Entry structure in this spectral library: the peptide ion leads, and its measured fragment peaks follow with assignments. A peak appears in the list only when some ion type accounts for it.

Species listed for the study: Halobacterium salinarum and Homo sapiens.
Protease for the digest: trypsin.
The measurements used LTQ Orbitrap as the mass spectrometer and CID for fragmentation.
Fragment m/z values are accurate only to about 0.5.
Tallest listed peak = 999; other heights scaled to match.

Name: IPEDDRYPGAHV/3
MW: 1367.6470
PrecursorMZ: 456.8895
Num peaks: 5
419.21 972 y11 3+
570.22 30 b5
579.78 236 y10 2+
626.25 100 b11 2+
628.29 999 y11 2+
Confidence in the match: 99%

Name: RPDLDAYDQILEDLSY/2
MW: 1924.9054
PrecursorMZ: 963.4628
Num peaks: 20
479.22 22 y4-H2O
626.06 41 y5
668.30 60 b6
721.24 26 y6-H2O
739.22 154 y6
772.73 415 b13 2+
820.34 92 b14-H2O 2+
829.32 759 b14 2+
831.24 97 b7
863.83 369 b15-H2O 2+
872.76 999 b15 2+
946.37 144 b8
954.54 80 parent-H2O 2+
980.26 24 y8
1187.39 499 b10
1258.36 27 y10
1300.51 316 b11
1429.48 329 b12
1544.54 127 b13
1657.84 38 b14
Confidence in the match: 99%